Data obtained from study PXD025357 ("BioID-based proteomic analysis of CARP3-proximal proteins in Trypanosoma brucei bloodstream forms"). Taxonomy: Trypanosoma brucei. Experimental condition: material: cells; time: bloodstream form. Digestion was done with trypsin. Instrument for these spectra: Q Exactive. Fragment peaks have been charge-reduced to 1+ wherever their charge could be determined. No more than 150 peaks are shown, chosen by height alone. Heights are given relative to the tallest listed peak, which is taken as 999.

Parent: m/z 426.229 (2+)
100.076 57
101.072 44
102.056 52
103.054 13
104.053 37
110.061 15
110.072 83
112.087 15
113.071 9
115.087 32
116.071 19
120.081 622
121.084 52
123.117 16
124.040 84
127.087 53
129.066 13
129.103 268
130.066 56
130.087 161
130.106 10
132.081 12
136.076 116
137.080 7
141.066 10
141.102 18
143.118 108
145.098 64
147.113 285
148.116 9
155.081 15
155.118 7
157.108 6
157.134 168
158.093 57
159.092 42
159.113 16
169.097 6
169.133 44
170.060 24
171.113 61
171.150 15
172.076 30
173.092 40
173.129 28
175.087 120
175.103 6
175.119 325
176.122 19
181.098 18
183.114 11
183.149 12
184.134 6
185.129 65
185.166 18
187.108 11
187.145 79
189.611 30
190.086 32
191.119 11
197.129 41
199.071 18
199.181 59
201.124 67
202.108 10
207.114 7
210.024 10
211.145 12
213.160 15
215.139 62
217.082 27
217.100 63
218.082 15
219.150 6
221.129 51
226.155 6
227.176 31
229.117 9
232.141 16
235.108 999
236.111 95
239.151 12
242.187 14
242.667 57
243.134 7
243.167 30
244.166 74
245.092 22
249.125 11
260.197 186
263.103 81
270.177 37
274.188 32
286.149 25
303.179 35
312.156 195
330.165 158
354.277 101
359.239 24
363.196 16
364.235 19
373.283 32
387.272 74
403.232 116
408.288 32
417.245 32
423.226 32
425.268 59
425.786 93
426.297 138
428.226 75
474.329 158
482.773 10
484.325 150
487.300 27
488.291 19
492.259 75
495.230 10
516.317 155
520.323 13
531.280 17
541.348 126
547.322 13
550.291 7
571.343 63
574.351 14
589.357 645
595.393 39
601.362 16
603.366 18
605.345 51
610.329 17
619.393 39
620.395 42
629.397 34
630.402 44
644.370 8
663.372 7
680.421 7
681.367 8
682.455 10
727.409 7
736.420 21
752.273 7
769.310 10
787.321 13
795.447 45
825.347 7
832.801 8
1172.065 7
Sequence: DFDTLLK (confident)
Molecular formula: C39H62N8O13 | Theoretical neutral mass: 850.4436 Da | Matched intensity: 45% | Cleavages seen: 6 of 6 | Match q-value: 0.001 | Source protein: FHA domain-containing protein (Tb11.01.2930, Q383G4) | Neutral mass: 850.443 Da
Identified fragments:
* 147.113 = y1
* 260.197 = y2
* 373.283 = y3
* 474.329 = y4
* 589.357 = y5
* 736.420 = y6
* 263.103 = b2
* 129.103 = y1-H2O
* 130.087 = y1-NH3
* 242.187 = y2-H2O
* 571.343 = y5-H2O
* 245.092 = b2-H2O
* 235.108 = a2
* 312.156 = internal DTL-H2O
* 330.165 = internal DTL
* 120.081 = F immonium
* 121.084 = F immonium+i
* 130.106 = y1-H2O+i
* 148.116 = y1+i
* 236.111 = a2+i